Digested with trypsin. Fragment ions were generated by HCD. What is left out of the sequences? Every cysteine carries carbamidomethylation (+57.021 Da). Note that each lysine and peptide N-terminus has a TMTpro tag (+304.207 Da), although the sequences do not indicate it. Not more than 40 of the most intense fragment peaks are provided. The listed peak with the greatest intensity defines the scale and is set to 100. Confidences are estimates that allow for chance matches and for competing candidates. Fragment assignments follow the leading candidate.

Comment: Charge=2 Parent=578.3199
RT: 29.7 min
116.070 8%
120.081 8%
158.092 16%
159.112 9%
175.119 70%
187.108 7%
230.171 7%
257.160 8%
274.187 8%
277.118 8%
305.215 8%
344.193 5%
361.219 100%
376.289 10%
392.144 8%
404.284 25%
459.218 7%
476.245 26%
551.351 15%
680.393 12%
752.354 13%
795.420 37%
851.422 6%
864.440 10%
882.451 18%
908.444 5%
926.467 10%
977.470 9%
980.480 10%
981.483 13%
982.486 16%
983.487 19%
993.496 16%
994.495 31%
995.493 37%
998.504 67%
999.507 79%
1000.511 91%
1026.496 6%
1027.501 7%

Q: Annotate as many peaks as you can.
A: 361.22 y3, 175.12 y1, 795.42 b4, 476.25 y4, 404.28 b1, 882.45 b5, 158.09 y1-NH3, 551.35 b2, 752.35 y6, 680.39 b3, 376.29 a1, 864.44 b5-H2O, 159.11 int(SV-CO), 120.08 immonium F, 305.22 tag ion, 274.19 y2, 277.12 int(FE), 392.14 int(FED), 257.16 y2-NH3, 459.22 y4-NH3, 187.11 int(SV), 344.19 y3-NH3

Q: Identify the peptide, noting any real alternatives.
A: VFEDSVR
How sure: confident
Lower-ranked matches: none found

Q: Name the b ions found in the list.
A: b1, b2, b3, b4 and b5.

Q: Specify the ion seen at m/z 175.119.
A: The peak at m/z 175.119 belongs to y1, i.e. the last residue (R), charge 1+.

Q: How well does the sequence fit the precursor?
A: Compared with the calculated m/z (578.3201), the error amounts to -0.3 ppm.